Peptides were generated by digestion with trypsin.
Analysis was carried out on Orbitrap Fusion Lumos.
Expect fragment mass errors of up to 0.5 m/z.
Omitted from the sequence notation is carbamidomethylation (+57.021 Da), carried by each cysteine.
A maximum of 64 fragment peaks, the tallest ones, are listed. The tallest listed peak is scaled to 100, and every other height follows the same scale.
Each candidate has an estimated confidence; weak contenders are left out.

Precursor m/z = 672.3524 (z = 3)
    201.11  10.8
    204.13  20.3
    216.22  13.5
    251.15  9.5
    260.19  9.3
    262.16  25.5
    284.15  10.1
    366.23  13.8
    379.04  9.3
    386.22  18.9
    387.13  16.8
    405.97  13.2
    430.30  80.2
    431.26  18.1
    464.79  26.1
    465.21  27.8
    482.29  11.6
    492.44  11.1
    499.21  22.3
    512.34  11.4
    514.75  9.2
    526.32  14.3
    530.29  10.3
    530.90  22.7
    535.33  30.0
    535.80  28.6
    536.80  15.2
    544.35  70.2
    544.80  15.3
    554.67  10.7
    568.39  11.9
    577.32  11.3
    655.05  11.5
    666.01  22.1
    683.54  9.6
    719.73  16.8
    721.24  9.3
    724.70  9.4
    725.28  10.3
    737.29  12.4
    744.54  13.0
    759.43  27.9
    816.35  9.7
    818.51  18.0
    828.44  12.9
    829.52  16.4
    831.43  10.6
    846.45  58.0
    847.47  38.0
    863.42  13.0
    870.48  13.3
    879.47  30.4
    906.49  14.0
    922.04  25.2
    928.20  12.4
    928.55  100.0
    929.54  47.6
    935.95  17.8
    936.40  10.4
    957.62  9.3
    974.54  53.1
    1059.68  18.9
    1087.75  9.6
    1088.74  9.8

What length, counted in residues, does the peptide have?
A total of 19 residues.

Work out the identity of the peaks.
204.13 [y2] | 430.30 [y4] | 744.54 [y7] | 831.43 [y8] | 928.55 [y9] | 464.79 [y9++] | 879.47 [y17++] | 759.43 [b7] | 846.45 [b8] | 974.54 [b9] | 544.35 [b10++] | 906.49 [b17++] | 526.32 [y5-NH3] | 828.44 [b8-H2O] | 431.26 [y4 isotope] | 847.47 [b8 isotope] | 929.54 [y9 isotope]

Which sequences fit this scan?
RTEGIDSSKIPSSNIPEGK
Confidence in the match: secure, 99%

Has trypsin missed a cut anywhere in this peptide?
2, located after R1 and K9.

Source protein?
DNA-directed RNA polymerase subunit beta'' (rpoC2, Q7PCJ6), residues 2924 to 2942.

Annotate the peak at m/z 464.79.
m/z 464.79 corresponds to y9++, i.e. the last 9 residues (PSSNIPEGK), charge 2+.

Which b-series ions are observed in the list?
b7, b8, b9, b10 and b17.